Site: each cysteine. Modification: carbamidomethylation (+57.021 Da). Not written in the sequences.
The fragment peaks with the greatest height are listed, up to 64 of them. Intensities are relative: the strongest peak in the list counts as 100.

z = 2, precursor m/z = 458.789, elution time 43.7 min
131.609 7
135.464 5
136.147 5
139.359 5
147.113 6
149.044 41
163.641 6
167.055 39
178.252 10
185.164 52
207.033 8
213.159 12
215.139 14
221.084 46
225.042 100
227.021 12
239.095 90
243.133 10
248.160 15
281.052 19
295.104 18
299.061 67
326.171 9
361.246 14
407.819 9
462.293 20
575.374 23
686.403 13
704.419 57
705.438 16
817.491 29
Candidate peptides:
* VLEITLTK, probability 99%
Modifications: none
Chemical formula: C42H77N9O13
Intensity explained: 31%
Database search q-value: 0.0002
Observed mass: 915.563 Da
Order taken from the database: none
Identified fragments: 147.113 is y1 | 185.164 is a2 | 213.159 is b2 | 248.160 is y2 | 361.246 is y3 | 462.293 is y4 | 575.374 is y5 | 686.403 is y6-H2O | 704.419 is y6 | 817.491 is y7

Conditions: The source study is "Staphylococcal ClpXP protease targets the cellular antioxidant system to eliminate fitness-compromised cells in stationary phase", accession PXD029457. Species sampled: Staphylococcus aureus. For digestion, trypsin was used. Data were collected on Orbitrap Fusion Lumos.